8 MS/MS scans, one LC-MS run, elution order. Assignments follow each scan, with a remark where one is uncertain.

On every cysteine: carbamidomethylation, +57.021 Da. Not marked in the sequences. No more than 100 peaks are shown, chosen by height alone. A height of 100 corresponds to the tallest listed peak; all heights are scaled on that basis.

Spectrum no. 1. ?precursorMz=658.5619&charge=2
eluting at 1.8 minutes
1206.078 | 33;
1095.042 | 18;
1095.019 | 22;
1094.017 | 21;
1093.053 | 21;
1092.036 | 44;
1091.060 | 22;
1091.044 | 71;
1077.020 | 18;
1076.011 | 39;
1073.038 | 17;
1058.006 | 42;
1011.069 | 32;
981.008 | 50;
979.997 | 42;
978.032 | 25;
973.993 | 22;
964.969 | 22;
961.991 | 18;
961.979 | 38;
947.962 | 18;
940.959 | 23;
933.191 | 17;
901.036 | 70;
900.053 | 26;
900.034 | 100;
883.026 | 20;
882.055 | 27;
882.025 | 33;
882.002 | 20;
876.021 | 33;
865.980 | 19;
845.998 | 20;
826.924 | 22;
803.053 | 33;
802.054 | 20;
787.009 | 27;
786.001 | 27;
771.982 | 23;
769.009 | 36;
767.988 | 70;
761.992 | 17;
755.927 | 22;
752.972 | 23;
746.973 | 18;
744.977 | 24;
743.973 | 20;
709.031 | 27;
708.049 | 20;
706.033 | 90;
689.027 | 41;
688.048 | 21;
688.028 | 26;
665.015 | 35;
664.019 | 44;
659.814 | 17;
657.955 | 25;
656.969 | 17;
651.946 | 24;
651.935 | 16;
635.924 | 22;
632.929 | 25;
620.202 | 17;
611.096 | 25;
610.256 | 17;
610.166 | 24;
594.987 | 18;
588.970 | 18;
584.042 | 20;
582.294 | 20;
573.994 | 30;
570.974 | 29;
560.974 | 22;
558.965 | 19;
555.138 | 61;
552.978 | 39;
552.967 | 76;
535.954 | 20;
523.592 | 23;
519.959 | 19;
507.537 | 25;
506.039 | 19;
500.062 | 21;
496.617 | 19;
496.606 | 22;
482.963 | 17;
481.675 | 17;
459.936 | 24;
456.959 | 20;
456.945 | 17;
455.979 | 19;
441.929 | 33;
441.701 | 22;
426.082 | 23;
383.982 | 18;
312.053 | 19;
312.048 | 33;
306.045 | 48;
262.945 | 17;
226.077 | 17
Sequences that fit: unknown

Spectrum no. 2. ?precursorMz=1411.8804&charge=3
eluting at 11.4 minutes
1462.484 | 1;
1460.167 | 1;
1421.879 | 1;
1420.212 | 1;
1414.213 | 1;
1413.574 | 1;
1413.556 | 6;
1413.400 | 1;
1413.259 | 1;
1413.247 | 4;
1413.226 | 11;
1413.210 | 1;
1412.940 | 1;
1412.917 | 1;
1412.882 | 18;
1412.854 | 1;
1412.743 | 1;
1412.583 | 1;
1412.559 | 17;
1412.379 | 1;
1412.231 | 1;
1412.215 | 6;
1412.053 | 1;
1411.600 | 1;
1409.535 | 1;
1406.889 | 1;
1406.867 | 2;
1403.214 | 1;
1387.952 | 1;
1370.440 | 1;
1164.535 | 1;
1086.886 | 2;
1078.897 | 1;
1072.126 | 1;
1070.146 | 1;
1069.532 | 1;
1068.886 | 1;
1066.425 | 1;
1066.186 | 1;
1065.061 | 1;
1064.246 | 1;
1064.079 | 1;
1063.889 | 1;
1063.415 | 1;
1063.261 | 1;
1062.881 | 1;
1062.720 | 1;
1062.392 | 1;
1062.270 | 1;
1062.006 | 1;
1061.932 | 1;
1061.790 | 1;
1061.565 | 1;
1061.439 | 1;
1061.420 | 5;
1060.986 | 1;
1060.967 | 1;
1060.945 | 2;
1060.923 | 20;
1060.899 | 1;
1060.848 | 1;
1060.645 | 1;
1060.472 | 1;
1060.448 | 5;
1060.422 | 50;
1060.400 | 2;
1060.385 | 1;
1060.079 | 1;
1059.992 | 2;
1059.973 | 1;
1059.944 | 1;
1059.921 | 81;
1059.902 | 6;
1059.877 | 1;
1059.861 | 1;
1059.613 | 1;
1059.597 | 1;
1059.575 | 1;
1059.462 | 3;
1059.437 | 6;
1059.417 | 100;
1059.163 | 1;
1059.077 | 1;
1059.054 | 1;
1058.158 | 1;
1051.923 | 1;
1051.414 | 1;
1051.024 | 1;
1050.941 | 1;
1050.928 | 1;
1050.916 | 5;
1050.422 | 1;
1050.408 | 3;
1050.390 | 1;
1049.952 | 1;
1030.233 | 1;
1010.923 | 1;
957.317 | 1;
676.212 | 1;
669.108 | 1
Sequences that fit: none found

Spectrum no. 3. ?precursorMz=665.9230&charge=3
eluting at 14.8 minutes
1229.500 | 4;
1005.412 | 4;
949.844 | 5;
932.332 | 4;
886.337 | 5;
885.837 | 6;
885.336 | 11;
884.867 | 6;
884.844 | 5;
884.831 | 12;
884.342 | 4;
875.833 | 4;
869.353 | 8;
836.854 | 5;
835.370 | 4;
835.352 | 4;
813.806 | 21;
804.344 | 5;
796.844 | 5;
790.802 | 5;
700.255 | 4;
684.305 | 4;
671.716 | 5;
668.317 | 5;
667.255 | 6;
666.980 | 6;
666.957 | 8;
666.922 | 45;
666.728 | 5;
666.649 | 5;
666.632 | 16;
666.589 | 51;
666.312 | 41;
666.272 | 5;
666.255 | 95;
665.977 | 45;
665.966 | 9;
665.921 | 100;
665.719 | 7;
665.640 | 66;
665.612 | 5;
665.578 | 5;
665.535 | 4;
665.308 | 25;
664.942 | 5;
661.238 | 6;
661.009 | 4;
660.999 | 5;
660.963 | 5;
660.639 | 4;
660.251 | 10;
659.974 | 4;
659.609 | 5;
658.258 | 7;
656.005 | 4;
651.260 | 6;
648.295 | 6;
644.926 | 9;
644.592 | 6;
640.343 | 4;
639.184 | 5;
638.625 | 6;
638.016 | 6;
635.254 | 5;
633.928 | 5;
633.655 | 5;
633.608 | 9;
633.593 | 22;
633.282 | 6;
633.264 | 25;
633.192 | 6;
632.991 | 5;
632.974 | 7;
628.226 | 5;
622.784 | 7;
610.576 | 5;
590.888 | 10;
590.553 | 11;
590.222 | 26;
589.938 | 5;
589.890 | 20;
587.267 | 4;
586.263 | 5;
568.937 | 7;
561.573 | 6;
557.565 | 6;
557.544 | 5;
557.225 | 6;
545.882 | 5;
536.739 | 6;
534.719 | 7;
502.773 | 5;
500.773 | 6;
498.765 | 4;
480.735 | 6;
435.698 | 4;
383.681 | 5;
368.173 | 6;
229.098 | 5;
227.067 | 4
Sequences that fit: no reliable match

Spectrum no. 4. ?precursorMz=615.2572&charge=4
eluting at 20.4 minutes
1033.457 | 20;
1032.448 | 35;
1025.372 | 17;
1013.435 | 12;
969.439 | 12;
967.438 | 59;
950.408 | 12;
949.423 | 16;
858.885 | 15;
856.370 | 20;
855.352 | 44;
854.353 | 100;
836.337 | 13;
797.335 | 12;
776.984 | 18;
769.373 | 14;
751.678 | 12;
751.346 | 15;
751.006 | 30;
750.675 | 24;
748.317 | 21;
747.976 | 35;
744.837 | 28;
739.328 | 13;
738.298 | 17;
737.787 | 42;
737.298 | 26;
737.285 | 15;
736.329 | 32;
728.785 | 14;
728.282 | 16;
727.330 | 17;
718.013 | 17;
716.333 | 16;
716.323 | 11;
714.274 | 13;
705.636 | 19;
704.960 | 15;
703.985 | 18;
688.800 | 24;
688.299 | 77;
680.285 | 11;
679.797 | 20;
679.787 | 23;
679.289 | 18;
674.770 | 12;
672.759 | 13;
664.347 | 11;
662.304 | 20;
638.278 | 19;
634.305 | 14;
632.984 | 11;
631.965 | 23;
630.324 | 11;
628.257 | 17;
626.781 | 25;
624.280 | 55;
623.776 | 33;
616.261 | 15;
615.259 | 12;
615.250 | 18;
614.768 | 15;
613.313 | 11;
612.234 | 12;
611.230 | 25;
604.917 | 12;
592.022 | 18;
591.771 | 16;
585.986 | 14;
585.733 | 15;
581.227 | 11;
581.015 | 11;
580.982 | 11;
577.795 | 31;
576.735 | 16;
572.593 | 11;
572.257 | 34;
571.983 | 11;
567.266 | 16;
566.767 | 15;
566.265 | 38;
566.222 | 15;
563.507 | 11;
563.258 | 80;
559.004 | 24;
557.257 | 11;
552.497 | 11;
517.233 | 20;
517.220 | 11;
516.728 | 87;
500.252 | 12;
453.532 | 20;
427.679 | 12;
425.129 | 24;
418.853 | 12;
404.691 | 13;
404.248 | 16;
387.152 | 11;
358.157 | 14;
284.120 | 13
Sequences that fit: no peptide assigned

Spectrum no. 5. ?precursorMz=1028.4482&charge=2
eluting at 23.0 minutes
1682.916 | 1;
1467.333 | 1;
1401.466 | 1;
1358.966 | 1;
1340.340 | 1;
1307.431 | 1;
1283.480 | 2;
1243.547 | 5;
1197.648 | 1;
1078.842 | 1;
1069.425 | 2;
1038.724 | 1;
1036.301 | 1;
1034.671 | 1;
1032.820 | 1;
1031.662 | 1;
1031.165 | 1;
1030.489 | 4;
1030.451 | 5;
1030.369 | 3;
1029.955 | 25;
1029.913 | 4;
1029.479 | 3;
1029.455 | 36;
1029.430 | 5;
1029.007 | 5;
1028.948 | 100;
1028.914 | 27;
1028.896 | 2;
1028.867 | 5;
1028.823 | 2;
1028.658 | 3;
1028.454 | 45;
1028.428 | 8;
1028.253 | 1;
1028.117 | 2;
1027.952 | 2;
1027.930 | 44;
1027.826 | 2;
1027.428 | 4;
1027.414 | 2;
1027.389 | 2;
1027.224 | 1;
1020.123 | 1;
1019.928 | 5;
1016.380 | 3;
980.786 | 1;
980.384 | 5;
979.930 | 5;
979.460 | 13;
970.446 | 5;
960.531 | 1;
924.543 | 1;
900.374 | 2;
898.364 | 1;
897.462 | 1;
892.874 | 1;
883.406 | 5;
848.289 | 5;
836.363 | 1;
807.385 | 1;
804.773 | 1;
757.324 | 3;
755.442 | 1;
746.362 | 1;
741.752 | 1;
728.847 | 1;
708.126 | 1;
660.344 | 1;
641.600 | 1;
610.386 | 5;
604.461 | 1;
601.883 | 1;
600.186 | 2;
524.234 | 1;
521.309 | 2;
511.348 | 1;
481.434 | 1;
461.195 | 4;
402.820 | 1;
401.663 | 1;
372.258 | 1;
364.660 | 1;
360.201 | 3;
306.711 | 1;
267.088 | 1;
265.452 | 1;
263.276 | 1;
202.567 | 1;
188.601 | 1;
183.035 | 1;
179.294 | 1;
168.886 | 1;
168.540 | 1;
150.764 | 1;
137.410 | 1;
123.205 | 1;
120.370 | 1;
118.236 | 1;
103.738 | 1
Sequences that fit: not identified

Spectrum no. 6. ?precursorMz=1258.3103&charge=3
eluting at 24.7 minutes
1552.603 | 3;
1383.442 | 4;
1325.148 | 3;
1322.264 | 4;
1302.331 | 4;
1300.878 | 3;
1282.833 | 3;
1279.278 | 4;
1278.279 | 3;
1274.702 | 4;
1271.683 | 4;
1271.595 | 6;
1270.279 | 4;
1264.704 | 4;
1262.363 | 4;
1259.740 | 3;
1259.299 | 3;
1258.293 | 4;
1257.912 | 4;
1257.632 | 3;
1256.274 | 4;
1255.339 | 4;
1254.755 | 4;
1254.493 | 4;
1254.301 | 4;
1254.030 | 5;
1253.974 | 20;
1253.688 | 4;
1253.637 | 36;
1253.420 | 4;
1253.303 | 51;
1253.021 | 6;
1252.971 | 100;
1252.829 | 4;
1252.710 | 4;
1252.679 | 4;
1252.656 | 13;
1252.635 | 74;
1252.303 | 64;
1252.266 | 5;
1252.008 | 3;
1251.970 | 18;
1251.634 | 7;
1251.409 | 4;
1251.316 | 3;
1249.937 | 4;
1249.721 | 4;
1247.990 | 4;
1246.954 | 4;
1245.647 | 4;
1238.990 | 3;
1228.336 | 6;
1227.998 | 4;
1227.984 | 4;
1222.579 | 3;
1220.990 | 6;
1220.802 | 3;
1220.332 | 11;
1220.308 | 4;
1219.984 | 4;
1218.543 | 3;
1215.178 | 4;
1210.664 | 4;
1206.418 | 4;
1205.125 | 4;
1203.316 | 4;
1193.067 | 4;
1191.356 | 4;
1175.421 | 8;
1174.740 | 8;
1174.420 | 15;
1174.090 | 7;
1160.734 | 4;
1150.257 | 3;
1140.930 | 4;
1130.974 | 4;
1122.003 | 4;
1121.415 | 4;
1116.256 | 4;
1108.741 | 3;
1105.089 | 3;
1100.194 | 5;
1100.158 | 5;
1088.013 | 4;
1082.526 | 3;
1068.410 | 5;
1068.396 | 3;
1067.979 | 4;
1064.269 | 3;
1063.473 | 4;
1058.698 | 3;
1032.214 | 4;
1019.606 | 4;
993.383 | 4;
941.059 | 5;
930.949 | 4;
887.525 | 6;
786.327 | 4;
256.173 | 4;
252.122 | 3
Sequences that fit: no peptide assigned

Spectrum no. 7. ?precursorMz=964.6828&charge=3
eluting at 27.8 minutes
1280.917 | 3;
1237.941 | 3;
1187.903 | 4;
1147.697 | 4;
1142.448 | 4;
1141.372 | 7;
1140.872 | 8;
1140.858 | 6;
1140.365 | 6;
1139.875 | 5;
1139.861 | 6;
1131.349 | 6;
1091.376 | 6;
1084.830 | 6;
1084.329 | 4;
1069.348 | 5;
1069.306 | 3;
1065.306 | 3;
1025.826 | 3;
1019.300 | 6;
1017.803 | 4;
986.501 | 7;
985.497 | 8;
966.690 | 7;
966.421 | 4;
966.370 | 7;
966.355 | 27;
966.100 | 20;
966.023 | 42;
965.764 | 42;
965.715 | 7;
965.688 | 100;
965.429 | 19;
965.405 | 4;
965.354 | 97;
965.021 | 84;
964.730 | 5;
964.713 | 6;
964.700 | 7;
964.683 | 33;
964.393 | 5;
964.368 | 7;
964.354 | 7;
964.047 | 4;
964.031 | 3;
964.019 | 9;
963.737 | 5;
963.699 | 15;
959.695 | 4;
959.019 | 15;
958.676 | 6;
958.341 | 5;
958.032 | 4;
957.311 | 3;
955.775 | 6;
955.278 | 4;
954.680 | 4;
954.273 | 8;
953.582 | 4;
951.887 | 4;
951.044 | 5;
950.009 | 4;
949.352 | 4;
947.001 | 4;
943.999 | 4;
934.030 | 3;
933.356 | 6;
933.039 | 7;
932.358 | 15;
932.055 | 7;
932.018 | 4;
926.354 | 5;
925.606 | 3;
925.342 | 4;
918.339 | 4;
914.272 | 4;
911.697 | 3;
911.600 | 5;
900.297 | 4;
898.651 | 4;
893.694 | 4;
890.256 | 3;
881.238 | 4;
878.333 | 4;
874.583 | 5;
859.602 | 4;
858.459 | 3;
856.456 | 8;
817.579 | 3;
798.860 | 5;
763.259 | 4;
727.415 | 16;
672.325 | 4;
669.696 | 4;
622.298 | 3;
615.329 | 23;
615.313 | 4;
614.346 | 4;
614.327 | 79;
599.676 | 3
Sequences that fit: no peptide assigned

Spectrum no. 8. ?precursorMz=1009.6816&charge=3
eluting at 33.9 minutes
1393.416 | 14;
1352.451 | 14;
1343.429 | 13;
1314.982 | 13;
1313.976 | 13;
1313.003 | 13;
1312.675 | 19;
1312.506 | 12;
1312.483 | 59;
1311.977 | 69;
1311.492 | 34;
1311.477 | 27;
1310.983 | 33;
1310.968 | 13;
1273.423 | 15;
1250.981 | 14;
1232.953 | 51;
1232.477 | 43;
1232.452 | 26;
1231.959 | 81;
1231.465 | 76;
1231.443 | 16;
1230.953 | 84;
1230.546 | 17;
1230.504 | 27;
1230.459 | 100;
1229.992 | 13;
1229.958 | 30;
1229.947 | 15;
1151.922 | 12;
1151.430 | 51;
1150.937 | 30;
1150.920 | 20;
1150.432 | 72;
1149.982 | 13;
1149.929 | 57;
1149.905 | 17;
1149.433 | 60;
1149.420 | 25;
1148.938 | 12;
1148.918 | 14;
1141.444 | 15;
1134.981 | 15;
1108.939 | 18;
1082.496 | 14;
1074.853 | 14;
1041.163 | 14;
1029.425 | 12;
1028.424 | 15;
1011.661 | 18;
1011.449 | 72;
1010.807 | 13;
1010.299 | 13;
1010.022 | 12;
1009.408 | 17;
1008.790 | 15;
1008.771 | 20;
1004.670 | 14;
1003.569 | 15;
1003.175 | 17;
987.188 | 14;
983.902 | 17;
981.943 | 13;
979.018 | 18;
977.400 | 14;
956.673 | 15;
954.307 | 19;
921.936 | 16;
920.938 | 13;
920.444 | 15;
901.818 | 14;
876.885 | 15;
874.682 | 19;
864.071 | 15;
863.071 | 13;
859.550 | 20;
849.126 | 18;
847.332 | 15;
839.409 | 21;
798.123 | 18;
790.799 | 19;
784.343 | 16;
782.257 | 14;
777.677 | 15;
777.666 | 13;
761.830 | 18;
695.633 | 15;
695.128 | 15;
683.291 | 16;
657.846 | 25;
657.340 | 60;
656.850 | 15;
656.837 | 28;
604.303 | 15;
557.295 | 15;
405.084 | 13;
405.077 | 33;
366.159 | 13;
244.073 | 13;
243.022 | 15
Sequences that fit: no confident match

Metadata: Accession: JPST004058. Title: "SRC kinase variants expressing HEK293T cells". Origin (species): Homo sapiens. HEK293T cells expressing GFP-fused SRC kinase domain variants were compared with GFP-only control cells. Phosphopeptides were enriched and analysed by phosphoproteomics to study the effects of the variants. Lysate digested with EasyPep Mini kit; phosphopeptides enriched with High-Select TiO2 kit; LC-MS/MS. Recorded for this sample: strain: HEK293T; material: cell lysate; extract: TiO2 phosphopeptide enrichment. Cleaved with trypsin.